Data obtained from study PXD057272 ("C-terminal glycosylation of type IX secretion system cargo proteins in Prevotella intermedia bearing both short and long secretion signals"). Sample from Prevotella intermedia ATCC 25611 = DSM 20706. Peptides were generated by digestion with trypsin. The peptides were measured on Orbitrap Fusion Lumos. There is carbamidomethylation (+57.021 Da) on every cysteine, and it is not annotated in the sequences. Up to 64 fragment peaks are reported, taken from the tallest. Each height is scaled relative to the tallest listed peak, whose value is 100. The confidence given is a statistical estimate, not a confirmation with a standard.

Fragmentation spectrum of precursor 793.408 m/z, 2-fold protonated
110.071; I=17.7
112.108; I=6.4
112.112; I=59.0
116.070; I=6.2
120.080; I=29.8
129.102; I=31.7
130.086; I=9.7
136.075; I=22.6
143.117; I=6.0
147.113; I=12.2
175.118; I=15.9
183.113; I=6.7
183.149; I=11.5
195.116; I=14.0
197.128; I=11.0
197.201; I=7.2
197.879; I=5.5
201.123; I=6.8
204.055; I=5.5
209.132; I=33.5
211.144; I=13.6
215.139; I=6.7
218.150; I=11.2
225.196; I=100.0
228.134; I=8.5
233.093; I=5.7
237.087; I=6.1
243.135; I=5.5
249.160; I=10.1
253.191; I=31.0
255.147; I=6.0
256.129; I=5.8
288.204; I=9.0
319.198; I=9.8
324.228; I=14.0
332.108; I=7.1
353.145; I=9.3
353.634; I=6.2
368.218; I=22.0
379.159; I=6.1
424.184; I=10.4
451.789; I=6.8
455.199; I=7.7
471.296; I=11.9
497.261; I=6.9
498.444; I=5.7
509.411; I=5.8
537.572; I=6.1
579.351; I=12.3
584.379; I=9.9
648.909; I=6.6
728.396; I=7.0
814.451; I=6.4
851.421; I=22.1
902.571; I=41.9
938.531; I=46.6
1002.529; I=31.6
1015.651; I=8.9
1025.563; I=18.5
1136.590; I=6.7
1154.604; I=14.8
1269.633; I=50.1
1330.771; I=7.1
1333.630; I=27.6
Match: (+26)-IIDESPLEM(ox)VEIR
Match probability: 85%
Modifications: an acetaldehyde adduct on the N-terminus and oxidation on M9; Theoretical neutral mass: 1584.8069 Da; Share of listed intensity explained: 45%; Source protein: DNA-directed RNA polymerase subunit beta' (rpoC, A0A2G9IHY2); Order not fixed by the main ion series: I1-I2, P6-E11
Assigned peaks: 175.118 (y1 +R); 288.204 (y2 +I); 1002.529 (y8); 1333.630 (y11 +DES); 253.191 (b2 +(+26)-II); 368.218 (b3 +D); 497.261 (b4 +E); 728.396 (y6-CH4SO); 938.531 (y8-CH4SO); 1025.563 (y9-CH4SO); 1154.604 (y10-CH4SO); 1269.633 (y11-CH4SO); 112.112 (a1); 225.196 (a2); 332.108 (int(DES))